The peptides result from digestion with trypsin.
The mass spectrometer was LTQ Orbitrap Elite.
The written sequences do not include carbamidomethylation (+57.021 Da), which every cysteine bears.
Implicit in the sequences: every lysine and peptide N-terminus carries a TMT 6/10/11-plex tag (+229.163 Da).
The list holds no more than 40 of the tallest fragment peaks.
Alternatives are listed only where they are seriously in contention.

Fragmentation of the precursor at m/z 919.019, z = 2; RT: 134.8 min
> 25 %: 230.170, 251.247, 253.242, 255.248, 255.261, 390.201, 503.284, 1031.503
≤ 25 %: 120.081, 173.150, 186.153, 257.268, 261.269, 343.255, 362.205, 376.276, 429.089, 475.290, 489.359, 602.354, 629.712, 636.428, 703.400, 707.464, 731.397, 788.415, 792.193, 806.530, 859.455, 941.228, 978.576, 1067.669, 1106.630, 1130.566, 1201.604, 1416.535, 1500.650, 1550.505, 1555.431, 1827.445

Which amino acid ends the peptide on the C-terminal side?
Lysine [K].

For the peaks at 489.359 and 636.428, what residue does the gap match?
For a gap of 147.069, the match is phenylalanine (F), with residue mass 147.068.

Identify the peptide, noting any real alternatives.
CLVEGAGDVAFIK, 0.99

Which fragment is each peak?
whole tag = 230.17, b1 = 390.20, b2 = 503.28, b8 = 1031.50, y1 = 376.28, a2 = 475.29, a1 = 362.21, b4 = 731.40, b3 = 602.35, y2 = 489.36, y3 = 636.43, b10 = 1201.60, y4 = 707.46, b9 = 1130.57, b5 = 788.42, y5 = 806.53, a4 = 703.40, Imm-F = 120.08, b6 = 859.46, y9 = 1106.63, y7 = 978.58

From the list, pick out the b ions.
b1, b2, b3, b4, b5, b6, b8, b9 and b10.